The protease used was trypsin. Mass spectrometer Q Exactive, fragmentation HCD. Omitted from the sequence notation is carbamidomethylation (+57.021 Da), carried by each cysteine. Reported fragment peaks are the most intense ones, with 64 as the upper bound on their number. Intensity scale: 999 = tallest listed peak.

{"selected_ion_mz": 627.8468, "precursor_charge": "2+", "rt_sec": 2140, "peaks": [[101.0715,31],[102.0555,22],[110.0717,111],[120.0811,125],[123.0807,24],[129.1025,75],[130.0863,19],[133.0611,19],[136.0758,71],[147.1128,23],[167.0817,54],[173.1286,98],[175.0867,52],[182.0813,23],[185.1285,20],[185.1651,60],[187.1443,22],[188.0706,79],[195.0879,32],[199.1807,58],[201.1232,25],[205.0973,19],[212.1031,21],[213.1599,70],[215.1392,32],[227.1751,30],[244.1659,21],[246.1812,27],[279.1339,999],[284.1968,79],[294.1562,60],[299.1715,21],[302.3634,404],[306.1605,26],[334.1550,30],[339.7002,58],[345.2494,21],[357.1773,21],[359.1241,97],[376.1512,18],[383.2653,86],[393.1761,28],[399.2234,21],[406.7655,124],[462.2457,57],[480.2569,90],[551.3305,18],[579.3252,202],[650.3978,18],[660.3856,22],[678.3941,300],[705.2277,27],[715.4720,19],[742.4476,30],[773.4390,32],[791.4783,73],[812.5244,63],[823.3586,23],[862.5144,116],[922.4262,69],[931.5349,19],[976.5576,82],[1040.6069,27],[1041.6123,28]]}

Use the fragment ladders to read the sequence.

The precursor, m/z 627.8468 with charge state 2+, has neutral mass 1253.679 Da.

The y ions, taken from the C-terminus, build up from water plus a proton (19.018):
y1 182.0813: +163.0635 = Y
y2 279.1339: +97.0526 = P
y3 393.1761: +114.0422 = N
The last y ion falls 861.51 short of MH+, which corresponds to an unresolved gap

Take a proton (1.007) as the start and read the b series from the N-terminus:
b2 195.0879: +194.0806 = a gap that may be G + H (this step gives no order)
b3 294.1562: +99.0683 = V
b5 480.2569: +186.1007 = a gap that may be S + V (this step gives no order)
b6 579.3252: +99.0683 = V
b7 678.3941: +99.0689 = V
b8 791.4783: +113.0842 = L/I
b9 862.5144: +71.0361 = A
b10 976.5576: +114.0432 = N
MH+ - H2O - last b ion: 260.12 = a gap that may be L/I + M(+15.99), or P + Y (this step gives no order)

Sequence with mass gaps: <gap 194.0806>V<gap 186.1007>VVLANPY. L stands for leucine or isoleucine, which have the same mass.

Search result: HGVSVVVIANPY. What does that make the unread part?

- HG: calculated 194.080, observed 194.0806
- SV: calculated 186.100, observed 186.1007
Peptide mass: 1253.677 Da (calculated).

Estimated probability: 0.99
Fragment assignments:
110.0717,imm(H)
136.0758,imm(Y)
182.0813,y(1)
185.1285,int. IA
185.1651,int. VI-CO
195.0879,b(2)
212.1031,int. NP
213.1599,int. VI
279.1339,y(2)
284.1968,int. VIA
294.1562,b(3)
299.1715,int. IAN
339.7002,b(7)++
376.1512,y(3)-NH3
383.2653,int. VVIA
393.1761,y(3)
462.2457,b(5)-H2O
480.2569,b(5)
551.3305,a(6)
579.3252,b(6)
650.3978,a(7)
660.3856,b(7)-H2O
678.3941,b(7)
791.4783,b(8)
862.5144,b(9)
976.5576,b(10)